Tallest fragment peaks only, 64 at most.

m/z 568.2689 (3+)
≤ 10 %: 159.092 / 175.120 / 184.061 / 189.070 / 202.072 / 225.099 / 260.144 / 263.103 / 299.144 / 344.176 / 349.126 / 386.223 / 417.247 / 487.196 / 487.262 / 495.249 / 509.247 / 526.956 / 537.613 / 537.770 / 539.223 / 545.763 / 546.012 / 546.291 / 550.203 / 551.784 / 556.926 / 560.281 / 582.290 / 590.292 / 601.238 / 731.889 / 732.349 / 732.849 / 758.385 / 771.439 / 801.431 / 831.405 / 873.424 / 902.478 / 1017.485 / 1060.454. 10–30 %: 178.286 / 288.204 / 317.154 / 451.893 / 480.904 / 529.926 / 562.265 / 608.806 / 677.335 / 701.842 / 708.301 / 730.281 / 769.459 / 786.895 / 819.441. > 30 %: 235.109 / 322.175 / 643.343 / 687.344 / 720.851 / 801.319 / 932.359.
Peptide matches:
* DFSHNEAMKPEEIR, 99%
Modified residues: none
Molecular formula: C72H111N21O25S
Precursor mass error: +4.0 ppm
Intensity explained: 64%
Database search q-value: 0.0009
From protein: Alanine--tRNA ligase (alaS, Q8X3W8)
Taxon: Escherichia coli
Neutral mass: 1701.785 Da
Termini: one end was not made by the enzyme
Annotated peaks: y5 (643.343) | y12^2 (720.851) | b7 (801.319) | a2 (235.109) | y5^2 (322.175) | b8 (932.359) | y12^3 (480.904) | y2 (288.204) | y10^2 (608.806) | y11^2 (677.335) | p-18^3 (562.265) | y13^3 (529.926) | b6 (730.281) | y11^3 (451.893) | b12^2 (708.301) | b2 (263.103) | y6^2 (386.223) | y6 (771.439) | y1 (175.120) | y4 (546.291) | y8^2 (487.262) | y7 (902.478) | b9 (1060.454) | int SH (225.099) | int MK (260.144) | y3 (417.247) | y9^2 (551.784) | b5 (601.238) | b4 (487.196)

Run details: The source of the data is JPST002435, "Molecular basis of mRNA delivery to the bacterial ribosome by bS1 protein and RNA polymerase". Species: Escherichia coli. Conditions of this sample: fraction: peptide SEC fraction 11. Enzyme used for proteolysis: trypsin. The measurements used Orbitrap Fusion Lumos as the mass spectrometer and HCD for fragmentation.